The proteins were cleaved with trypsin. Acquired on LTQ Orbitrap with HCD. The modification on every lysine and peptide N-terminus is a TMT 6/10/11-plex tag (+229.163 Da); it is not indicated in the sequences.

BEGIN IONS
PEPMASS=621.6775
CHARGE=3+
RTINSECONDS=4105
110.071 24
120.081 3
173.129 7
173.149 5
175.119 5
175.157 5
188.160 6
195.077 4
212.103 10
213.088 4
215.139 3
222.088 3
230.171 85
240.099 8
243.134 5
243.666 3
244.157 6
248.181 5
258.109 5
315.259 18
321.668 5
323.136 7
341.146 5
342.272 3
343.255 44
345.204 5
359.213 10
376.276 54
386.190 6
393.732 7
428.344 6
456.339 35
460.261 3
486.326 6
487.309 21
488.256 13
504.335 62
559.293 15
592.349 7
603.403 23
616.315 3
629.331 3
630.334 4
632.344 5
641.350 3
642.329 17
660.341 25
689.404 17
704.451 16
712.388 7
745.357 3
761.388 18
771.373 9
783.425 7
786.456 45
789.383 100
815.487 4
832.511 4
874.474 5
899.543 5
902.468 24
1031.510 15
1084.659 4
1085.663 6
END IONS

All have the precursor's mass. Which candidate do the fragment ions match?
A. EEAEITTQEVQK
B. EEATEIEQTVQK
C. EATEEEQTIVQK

Candidate B, EEATEIEQTVQK.

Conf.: 99%
Assigned peaks: 376.276 y_1, 504.335 y_2, 603.403 y_3, 704.451 y_4, 832.511 y_5, 359.213 b_1, 488.256 b_2, 559.293 b_3, 660.341 b_4, 789.383 b_5, 902.468 b_6, 1031.510 b_7, 486.326 y_2-H2O, 487.309 y_2-NH3, 244.157 y_2-NH3(2+), 815.487 y_5-NH3, 642.329 b_4-H2O, 771.373 b_5-H2O, 460.261 a_2, 632.344 a_4, 761.388 a_5, 874.474 a_6, 215.139 internal EI-CO, 240.099 internal EQ-H2O, 243.134 internal EI, 258.109 internal EQ, 230.171 cleaved tag